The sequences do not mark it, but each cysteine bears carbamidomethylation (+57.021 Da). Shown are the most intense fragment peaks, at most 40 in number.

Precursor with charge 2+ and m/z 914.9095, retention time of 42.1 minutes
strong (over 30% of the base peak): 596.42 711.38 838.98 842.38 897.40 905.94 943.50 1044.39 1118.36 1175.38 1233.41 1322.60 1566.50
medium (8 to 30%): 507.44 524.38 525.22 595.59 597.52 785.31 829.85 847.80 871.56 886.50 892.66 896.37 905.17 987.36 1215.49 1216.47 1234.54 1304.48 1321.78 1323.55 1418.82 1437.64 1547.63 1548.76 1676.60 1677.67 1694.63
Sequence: K(+6)QEDFMTTMDANEEK(+6) (99%)
Modifications: a heavy SILAC label on K1 and a heavy SILAC label on K15 | Calculated mass: 1827.8058 Da | Precursor mass error: -0.7 ppm | Intensity explained: 80% | Bond coverage: 13 of 14 | From protein: Spectrin beta chain, non-erythrocytic 1 (Sptbn1, Q62261) | Protein positions: 1210-1224 | Species: Mus musculus
What each peak is: 1322.60 [y11], 1044.39 [y9], 596.42 [y5], 1233.41 [b10], 1175.38 [y10], 838.98 [b14 2+ or y14-H2O 2+], 943.50 [y8], 1566.50 [y13], 711.38 [y6], 905.94 [precursor-H2O 2+], 842.38 [y7], 1118.36 [b9], 1677.67 [y14-NH3], 507.44 [b4], 1547.63 [b13], 785.31 [b6], 1437.64 [y12], 1676.60 [b14], 1694.63 [y14], 1304.48 [b11], 987.36 [b8], 886.50 [b7], 1323.55 [y11 iso1], 525.22 [y4], 1548.76 [b13 iso1], 1216.47 [b10-NH3], 1234.54 [b10 iso1], 847.80 [y14 2+], 1215.49 [b10-H2O], 597.52 [y5 iso1]

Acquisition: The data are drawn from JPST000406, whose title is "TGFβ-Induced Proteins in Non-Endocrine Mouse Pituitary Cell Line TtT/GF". Material from Mus musculus was analysed. Conditions of this sample: strain: TtT/GF; material: cultured cells; silac mix: vehicle (light) and SB431542 TGFβ receptor I inhibitor (heavy); fraction: fraction 2. The proteins had been digested by trypsin. MS instrument: LTQ Orbitrap. Expect fragment mass errors of up to 0.5 m/z.